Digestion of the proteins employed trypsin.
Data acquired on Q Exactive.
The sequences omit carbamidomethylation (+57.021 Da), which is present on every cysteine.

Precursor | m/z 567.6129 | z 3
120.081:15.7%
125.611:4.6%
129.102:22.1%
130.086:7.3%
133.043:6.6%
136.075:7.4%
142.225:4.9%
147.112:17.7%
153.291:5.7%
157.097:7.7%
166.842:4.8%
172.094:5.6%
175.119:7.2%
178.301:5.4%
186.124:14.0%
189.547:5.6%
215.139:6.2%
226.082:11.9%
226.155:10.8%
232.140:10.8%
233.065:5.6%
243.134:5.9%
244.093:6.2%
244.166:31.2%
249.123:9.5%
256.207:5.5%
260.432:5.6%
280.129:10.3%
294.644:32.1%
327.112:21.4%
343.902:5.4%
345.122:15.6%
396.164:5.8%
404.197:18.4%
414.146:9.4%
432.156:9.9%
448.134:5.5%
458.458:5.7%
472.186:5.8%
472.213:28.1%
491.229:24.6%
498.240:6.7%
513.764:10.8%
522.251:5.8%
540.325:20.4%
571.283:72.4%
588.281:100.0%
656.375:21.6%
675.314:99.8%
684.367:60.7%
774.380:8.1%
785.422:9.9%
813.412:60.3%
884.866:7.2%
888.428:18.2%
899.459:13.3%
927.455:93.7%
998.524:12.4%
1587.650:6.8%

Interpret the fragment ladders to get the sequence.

With a charge of 3+, the precursor at m/z 567.6129 amounts to 1699.817 Da as a neutral molecule.

y series, C-terminal end first, starting from the mass of water plus a proton (19.018):
y1 147.112: +128.094 = K
y2 244.166: +97.054 = P
y3 404.197: +160.031 = C(+57.02)
y4 491.229: +87.032 = S
y5 588.281: +97.052 = P
y6 675.314: +87.033 = S
y7 774.380: +99.066 = V
y8 888.428: +114.048 = N
Gap between the last y ion and the whole peptide (MH+): 812.40 = a stretch that the mass alone does not identify

Reading from the N-terminal end, the b series starts at a proton (1.007):
b(n) 472.213: +471.206 = a stretch that the mass alone does not identify
b(n) 571.283: +99.070 = V
b(n) 684.367: +113.084 = L/I
b(n) 813.412: +129.045 = E
b(n) 927.455: +114.043 = N

From these steps alone: <gap 471.206>VLENVSPSCPK. Any L could be I.

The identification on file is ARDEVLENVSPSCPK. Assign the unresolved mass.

The gap of 471.206 is ARDE, calculated 471.208.
Its calculated mass is 1699.820 Da, and the precursor gives 1699.817.

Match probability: 99%
Fragment assignments:
129.102: y1-H2O
130.086: y1-NH3
133.043: C(cam) immonium
147.112: y1
215.139: internal LE-CO
226.082: internal EN-H2O
226.155: y2-H2O
243.134: internal LE
244.093: internal EN
244.166: y2
294.644: y5^2
327.112: internal PSC-H2O
345.122: internal PSC
404.197: y3
432.156: internal SPSC
472.213: b4
491.229: y4
513.764: b9^2
571.283: b5
588.281: y5
656.375: a6
675.314: y6
684.367: b6
774.380: y7
813.412: b7
888.428: y8
899.459: a8
927.455: b8